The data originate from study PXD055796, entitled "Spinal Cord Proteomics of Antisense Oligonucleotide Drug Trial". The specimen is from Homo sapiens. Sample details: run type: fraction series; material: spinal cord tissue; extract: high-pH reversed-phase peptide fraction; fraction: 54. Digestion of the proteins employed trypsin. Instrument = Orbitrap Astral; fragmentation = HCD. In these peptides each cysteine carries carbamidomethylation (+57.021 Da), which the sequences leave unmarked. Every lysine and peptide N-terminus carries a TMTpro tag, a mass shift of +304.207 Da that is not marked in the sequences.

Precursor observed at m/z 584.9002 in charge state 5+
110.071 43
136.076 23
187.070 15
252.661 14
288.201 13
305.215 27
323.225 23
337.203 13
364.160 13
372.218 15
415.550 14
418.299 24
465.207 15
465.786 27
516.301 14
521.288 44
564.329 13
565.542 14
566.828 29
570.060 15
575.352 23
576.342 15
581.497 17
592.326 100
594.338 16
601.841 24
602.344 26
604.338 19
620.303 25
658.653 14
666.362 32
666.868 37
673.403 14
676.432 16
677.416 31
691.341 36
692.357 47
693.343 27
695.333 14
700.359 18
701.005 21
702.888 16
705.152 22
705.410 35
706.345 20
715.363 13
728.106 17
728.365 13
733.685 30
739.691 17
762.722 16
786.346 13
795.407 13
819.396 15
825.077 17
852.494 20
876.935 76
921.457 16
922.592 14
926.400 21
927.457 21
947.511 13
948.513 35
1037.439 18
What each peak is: 592.33 b3; 521.29 b2; 110.07 immonium H; 666.87 y9++ 13C; 705.41 b4; 666.36 y9++; 677.42 y3; 465.79 y5++; 305.22 whole tag; 602.34 y8++ 13C; 601.84 y8++; 136.08 immonium Y; 581.50 prec-NH3^5; 819.40 y11-NH3++; 465.21 PEHT internal; 715.36 b10++; 564.33 a3; 364.16 PEH internal
Candidates:
1. SEALPEHTPYCEASNPRPEK [very likely]
Calculated monoisotopic mass: 2919.4682 Da
Matched intensity: 36%
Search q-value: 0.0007
Protein match: Centrosomal protein of 170 kDa protein B (CEP170B, Q9Y4F5)
Residues: 131-150
Taxon: Homo sapiens
Neutral mass: 2919.465 Da